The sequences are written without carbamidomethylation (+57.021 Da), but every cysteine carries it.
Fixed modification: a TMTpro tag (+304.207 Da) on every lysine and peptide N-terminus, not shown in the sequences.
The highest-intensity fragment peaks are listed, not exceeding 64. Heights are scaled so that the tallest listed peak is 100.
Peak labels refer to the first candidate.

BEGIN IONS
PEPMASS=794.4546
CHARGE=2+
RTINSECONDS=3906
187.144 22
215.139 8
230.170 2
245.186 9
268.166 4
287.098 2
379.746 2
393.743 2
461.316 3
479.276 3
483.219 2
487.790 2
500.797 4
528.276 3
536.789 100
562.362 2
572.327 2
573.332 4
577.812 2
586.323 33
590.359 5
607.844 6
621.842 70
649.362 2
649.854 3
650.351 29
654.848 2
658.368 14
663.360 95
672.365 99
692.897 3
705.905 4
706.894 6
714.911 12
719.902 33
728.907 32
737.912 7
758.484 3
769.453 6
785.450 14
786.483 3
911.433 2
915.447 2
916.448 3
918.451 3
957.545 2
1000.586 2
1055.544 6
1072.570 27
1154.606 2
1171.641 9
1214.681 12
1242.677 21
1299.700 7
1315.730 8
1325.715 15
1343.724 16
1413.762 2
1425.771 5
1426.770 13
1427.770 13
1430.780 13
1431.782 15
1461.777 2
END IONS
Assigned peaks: int(TI-CO) = 187.144, int(TI) = 215.139, y2 = 245.186, int(GND) = 287.098, b1 = 461.316, b6++ = 479.276, int(PVGND) = 483.219, b7-NH3++ = 528.276, b7++ = 536.789, a2 = 562.362, b2-NH3 = 573.332, b8-NH3++ = 577.812, b8++ = 586.323, b2 = 590.359, b9++ = 621.842, b10-H2O++ = 663.360, b10++ = 672.365, b11-H2O++ = 719.902, b11++ = 728.907, a4 = 758.484, b4-NH3 = 769.453, p-H2O++ = 785.450, b4 = 786.483, b6 = 957.545, b7-NH3 = 1055.544, b7 = 1072.570, b8-NH3 = 1154.606, b8 = 1171.641, a9 = 1214.681, b9 = 1242.677, a10 = 1315.730, b10-H2O = 1325.715, b10 = 1343.724
Best hit: REPVGNDVATIL - 99%
Formula: C63[13C]7H119N17[15N]2O22; Monoisotopic mass: 1586.8953 Da; Error: -0.4 ppm; Share of listed intensity explained: 78%; Backbone bonds with an ion: 9 of 11; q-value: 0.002; Protein: Actin-binding protein WASF3 (Wasf3, Q8VHI6); Neutral mass: 1586.895 Da; Order taken from the database: P3-V4, G5-N6

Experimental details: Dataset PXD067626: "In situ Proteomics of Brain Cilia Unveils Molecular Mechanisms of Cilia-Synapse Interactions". The sample was obtained from Mus musculus. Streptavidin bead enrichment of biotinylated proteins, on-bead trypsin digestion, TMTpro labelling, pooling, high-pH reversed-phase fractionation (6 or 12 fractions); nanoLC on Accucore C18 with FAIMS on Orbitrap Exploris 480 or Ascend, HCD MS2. Proteins were digested with trypsin. Fragmented using HCD.